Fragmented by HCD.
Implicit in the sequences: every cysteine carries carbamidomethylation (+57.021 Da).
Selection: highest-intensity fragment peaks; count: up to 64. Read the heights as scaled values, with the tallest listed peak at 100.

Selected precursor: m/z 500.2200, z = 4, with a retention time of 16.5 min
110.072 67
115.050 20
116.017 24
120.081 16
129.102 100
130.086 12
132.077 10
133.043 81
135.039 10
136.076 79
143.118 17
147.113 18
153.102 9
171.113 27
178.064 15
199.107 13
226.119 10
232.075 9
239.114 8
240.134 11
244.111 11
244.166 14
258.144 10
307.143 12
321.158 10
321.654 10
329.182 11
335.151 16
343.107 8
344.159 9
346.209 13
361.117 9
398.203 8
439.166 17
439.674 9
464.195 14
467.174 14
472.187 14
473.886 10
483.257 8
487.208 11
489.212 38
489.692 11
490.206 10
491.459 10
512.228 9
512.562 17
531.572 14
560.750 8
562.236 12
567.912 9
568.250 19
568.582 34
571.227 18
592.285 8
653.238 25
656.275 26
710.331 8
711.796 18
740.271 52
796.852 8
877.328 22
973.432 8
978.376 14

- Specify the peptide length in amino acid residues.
  17 amino acid residues.

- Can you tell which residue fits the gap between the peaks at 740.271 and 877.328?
  The gap amounts to 137.057; the matching residue is histidine (H) at residue mass 137.059.

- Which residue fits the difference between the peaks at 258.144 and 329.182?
  The spacing comes out at 71.038. That corresponds to alanine (A), residue mass 71.037.

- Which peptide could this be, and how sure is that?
  1) KEACPTGLYTHSGECCK	99%

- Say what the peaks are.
  129.102 is y1-18; 133.043 is immonium C(cam); 136.076 is immonium Y; 110.072 is immonium H; 740.271 is y6; 489.212 is b4; 171.113 is internal GL; 656.275 is y11^2+; 653.238 is y5; 877.328 is y7; 568.250 is b5-18; 147.113 is y1; 571.227 is y9^2+; 143.118 is internal GL-28; 439.166 is y7^2+; 335.151 is b6-18^2+; 472.187 is b4-17; 978.376 is y8; 467.174 is y3; 199.107 is internal PT; 130.086 is y1-17; 307.143 is y2; 489.692 is y8^2+; 329.182 is b3; 240.134 is b2-18; 258.144 is b2; 344.159 is b6^2+; 232.075 is internal AC; 361.117 is internal EAC; 343.107 is internal EAC-18; 239.114 is internal TH

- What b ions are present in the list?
  b2, b3, b4 and b6.

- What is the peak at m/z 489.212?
  m/z 489.212 is due to b4, that is, the first 4 residues (KEAC), charge 1+.

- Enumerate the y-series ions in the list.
  y1, y2, y3, y5, y6, y7, y8, y9 and y11.